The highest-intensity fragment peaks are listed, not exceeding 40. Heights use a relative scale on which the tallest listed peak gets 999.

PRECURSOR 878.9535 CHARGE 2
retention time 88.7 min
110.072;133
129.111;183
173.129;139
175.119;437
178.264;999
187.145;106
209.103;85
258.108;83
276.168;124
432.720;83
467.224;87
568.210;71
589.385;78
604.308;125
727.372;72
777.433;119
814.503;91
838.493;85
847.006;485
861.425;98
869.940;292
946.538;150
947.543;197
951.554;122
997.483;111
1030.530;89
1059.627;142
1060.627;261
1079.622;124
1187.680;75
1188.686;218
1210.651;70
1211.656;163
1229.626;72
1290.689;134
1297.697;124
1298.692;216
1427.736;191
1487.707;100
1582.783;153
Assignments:
175.119 y1 +R
467.224 y3 +YQ[Deamidated]
1030.530 y8
1229.626 y10 +AQ
1487.707 y12 +EE
727.372 b6
432.720 b7^2+ +H
1290.689 b11
1582.783 b13 +YQ[Deamidated]
869.940 parent-H2O^2+
110.072 imm H
Candidates, best first: {"LREEAQHLLAEYQ[Deamidated]R": "85%", "something else": "15%"}
Chemical formula: C76H121N23O25; Monoisotopic mass: 1755.8904 Da; Precursor error: +1.2 ppm; Matched intensity: 25%; Bonds covered: 6 of 13; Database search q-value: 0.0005; From protein: ATP synthase subunit b 1 (atpF1, Q2KBV8); Protein's organism: Rhizobium etli; Measured neutral mass: 1755.892 Da

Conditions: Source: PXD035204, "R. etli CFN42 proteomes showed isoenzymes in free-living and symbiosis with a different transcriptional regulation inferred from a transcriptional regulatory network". This one is from Rhizobium etli CFN 42. Sample conditions: strain: CFN42; material: free-living cells; setting: free-living culture; time: 6 h growth; medium: minimal medium with ammonium chloride and succinate. The protein sample was treated with trypsin for digestion. Tandem mass spectra were obtained on LTQ by means of HCD fragmentation.